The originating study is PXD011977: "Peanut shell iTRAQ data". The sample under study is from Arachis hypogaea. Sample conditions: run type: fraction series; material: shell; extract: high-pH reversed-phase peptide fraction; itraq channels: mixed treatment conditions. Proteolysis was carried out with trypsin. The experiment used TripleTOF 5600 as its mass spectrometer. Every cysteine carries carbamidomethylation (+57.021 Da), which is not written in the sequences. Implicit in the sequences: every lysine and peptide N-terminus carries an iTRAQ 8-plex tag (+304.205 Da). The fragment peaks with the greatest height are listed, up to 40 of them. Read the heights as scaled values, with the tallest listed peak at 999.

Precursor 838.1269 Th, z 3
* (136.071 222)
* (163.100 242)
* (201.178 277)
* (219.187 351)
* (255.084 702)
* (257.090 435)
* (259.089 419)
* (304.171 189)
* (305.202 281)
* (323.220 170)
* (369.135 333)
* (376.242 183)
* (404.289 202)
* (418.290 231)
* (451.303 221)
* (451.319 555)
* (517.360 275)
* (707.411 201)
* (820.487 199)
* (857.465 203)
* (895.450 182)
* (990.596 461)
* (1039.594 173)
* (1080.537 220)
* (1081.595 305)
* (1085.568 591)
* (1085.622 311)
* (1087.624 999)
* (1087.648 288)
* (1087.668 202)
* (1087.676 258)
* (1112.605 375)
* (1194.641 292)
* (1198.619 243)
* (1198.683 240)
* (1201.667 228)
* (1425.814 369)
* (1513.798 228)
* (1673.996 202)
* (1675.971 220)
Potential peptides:
  VLQN[Ammonia-loss]DIDLLNPPAELEK 0.55
  VLQ[Ammonia-loss]NDIDLLNPPAELEK 0.20
Precursor neutral mass: 2511.359 Da
Peak labels (top candidate):
1087.624	y7
1085.568	b7
451.319	y1
990.596	y6
1425.814	b10
517.360	b2
1198.683	b8
1201.667	y8
857.465	b5
404.289	b1